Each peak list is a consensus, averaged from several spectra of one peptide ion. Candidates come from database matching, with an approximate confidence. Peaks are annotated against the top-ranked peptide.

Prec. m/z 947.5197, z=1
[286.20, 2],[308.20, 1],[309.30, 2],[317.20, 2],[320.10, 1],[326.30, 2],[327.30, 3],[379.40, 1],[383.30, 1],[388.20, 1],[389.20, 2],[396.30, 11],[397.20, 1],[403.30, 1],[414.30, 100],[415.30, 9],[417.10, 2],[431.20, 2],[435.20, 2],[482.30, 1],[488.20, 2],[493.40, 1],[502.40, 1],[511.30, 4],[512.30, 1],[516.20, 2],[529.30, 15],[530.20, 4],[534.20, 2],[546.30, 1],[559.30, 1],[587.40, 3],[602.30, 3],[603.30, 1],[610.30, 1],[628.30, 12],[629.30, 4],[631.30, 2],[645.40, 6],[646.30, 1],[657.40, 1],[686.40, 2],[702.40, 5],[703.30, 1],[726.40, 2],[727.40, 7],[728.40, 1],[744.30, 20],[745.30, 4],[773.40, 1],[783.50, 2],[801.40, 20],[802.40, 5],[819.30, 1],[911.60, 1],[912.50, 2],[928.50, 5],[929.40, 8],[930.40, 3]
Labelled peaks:
414.30	y4
529.30	y5
628.30	y6
744.30	b7
801.40	b8
726.40	b7-H2O
415.30	y4+i
530.20	y5+i
629.30	y6+i
745.30	b7+i
802.40	b8+i
Candidate: GYVVDPLGK
Posterior probability: 99%
Modified residues: none
Formula: C44H70N10O13
Calculated mass: 946.5124 Da
Bonds covered: 5 of 8
From protein: Dipeptide-binding protein (dppA, P23847)
Position in protein: 518-526
Organism: Escherichia coli
Order not fixed by the main ion series: G1-V3, P6-L7

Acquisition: This sample is of Escherichia coli origin. Precursors were fragmented using CID. Fragment tolerance: 0.5 m/z.